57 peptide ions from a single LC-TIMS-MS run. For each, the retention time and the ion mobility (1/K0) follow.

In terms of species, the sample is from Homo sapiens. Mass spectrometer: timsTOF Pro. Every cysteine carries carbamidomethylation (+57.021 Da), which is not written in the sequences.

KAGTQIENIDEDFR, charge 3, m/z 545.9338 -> 1/K0 0.805, RT 44.4 min
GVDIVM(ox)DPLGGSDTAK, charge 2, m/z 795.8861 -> 1/K0 1.027, RT 56.8 min
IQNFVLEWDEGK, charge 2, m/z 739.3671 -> 1/K0 1.020, RT 72.3 min
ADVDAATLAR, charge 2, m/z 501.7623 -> 1/K0 0.828, RT 33.0 min
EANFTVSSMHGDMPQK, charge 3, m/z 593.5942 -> 1/K0 0.845, RT 41.1 min
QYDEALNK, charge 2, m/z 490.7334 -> 1/K0 0.842, RT 21.9 min
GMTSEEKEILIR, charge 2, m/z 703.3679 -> 1/K0 1.026, RT 40.8 min
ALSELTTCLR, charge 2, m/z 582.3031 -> 1/K0 0.900, RT 50.2 min
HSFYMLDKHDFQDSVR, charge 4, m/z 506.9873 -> 1/K0 0.822, RT 46.9 min
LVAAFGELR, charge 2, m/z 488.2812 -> 1/K0 0.840, RT 54.6 min
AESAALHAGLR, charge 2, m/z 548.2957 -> 1/K0 0.895, RT 24.1 min
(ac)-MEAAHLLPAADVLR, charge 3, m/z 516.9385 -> 1/K0 0.824, RT 83.5 min
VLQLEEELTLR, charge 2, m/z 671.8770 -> 1/K0 0.968, RT 70.6 min
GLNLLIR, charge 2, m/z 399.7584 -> 1/K0 0.775, RT 56.4 min
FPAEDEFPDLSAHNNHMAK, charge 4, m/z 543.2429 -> 1/K0 0.797, RT 50.7 min
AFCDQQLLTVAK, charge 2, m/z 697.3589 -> 1/K0 0.993, RT 56.8 min
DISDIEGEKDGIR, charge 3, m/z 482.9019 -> 1/K0 0.785, RT 40.3 min
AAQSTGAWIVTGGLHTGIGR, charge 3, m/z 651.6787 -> 1/K0 0.931, RT 60.4 min
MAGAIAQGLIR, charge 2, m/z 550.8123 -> 1/K0 0.865, RT 51.5 min
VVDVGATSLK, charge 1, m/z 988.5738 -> 1/K0 1.189, RT 58.1 min
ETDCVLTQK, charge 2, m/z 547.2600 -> 1/K0 0.863, RT 24.7 min
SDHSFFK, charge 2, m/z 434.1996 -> 1/K0 0.792, RT 21.1 min
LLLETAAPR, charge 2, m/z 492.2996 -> 1/K0 0.820, RT 66.1 min
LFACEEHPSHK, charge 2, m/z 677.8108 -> 1/K0 0.958, RT 17.4 min
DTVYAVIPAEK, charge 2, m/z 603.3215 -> 1/K0 0.936, RT 52.1 min
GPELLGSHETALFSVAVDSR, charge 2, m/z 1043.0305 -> 1/K0 1.254, RT 72.7 min
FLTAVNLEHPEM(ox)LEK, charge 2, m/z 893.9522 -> 1/K0 1.187, RT 57.6 min
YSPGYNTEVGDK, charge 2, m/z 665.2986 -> 1/K0 0.965, RT 30.0 min
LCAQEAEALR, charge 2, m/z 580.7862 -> 1/K0 0.890, RT 35.3 min
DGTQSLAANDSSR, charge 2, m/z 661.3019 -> 1/K0 0.929, RT 21.8 min
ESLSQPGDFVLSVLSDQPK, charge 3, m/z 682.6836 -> 1/K0 0.951, RT 94.5 min
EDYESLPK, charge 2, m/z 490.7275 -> 1/K0 0.853, RT 32.9 min
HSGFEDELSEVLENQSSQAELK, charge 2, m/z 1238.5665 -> 1/K0 1.301, RT 76.1 min
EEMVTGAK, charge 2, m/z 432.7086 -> 1/K0 0.787, RT 15.9 min
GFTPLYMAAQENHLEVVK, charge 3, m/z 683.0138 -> 1/K0 0.950, RT 68.5 min
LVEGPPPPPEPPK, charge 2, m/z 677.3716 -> 1/K0 0.965, RT 42.3 min
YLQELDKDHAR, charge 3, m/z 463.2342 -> 1/K0 0.786, RT 23.4 min
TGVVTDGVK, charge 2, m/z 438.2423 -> 1/K0 0.778, RT 22.1 min
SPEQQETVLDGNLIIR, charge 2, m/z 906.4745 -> 1/K0 1.112, RT 66.6 min
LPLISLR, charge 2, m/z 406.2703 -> 1/K0 0.788, RT 57.2 min
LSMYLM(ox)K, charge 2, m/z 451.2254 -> 1/K0 0.799, RT 40.3 min
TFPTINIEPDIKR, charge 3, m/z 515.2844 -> 1/K0 0.807, RT 61.7 min
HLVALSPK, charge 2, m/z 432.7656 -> 1/K0 0.814, RT 25.5 min
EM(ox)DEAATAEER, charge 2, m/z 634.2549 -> 1/K0 0.897, RT 17.4 min
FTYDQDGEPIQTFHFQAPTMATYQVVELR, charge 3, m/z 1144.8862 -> 1/K0 1.099, RT 89.0 min
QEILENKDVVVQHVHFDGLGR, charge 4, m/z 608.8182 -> 1/K0 0.875, RT 56.4 min
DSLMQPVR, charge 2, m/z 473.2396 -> 1/K0 0.811, RT 36.4 min
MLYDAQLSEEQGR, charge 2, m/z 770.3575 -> 1/K0 1.029, RT 46.1 min
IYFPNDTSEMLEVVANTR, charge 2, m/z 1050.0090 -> 1/K0 1.200, RT 90.2 min
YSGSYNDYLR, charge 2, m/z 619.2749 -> 1/K0 0.914, RT 41.2 min
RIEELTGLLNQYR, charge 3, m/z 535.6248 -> 1/K0 0.851, RT 63.7 min
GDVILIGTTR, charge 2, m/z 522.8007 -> 1/K0 0.849, RT 48.9 min
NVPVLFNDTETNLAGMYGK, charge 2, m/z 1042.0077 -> 1/K0 1.213, RT 80.3 min
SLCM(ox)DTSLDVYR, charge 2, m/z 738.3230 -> 1/K0 1.001, RT 48.7 min
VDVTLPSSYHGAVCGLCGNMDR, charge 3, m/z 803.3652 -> 1/K0 0.927, RT 61.4 min
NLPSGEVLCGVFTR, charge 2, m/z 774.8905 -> 1/K0 1.022, RT 70.3 min
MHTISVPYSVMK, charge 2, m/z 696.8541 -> 1/K0 0.993, RT 51.0 min